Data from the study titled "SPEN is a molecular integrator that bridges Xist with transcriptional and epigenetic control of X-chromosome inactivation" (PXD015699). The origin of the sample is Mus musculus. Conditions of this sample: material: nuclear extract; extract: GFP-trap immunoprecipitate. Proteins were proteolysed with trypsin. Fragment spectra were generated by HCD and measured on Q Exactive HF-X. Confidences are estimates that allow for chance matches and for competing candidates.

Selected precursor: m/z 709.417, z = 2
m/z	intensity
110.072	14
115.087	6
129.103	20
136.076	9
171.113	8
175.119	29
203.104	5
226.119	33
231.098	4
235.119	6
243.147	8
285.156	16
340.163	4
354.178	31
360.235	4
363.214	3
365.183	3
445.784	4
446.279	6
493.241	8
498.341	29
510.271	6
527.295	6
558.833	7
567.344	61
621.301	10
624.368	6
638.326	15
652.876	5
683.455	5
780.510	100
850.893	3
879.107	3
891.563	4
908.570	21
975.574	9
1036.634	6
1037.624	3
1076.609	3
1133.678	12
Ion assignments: 175.119 y1 +R, 498.341 y4 +PLI, 683.455 y6 +GK, 780.510 y7 +P, 908.570 y8 +Q, 1036.634 y9 +Q, 1133.678 y10 +P, 567.344 y10^2, 624.368 y11^2 +N, 652.876 y12^2 +G, 171.113 b2 +LG, 285.156 b3 +N, 510.271 b5 +PQ, 638.326 b6 +Q, 446.279 y8-17^2, 558.833 y10-17^2, 365.183 b4-17, 493.241 b5-17, 621.301 b6-17, 226.119 PQ internal, 340.163 NPQ internal, 354.178 PQQ internal
Candidates:
1. LGNPQQPGKPLIR (confidence 99%)
PTMs: none; Source protein: Double-strand break repair protein MRE11 (Mre11, Q61216); Location: 352-364; Species: Mus musculus; Order taken from the database: G8-K9, P10-I12